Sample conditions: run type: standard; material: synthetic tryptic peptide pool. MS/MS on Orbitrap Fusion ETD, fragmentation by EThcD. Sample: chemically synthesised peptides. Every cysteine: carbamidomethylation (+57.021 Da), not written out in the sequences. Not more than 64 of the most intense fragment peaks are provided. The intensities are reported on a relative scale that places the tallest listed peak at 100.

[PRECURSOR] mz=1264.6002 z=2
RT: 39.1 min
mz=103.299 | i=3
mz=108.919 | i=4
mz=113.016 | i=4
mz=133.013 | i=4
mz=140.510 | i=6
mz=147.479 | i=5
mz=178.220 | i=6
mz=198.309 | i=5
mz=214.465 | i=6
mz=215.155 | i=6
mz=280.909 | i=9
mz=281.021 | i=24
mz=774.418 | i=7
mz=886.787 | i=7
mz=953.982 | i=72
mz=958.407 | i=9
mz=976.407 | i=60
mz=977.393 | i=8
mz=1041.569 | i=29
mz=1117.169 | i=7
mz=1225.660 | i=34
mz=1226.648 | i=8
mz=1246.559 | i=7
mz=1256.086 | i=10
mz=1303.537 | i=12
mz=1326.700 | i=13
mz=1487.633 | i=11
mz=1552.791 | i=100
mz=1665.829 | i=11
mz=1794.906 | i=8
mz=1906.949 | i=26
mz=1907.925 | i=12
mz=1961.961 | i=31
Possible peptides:
* GSFQSDPQEPETPSPGIGDSGLLGR (prob. 90%)
Elemental formula: C107H166N30O41; Theoretical neutral mass: 2527.1827 Da; Precursor error: +1.3 ppm; Share of listed intensity explained: 70%; Cleavages seen: 7 of 24; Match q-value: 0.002; Neutral mass: 2527.186 Da; Residues the ladder does not order: G1-D6, P7-Q8, P10-E11, P13-S14, P15-I17, G18-R25
Peak identities:
mz,ion
774.418,y8
1041.569,y11
1225.660,y13
1326.700,y14
1552.791,y16
1906.949,y19
953.982,y19^2
1665.829,z17
976.407,b9
1303.537,b12
1487.633,b14
958.407,b9-H2O
1256.086,precursor-NH3^2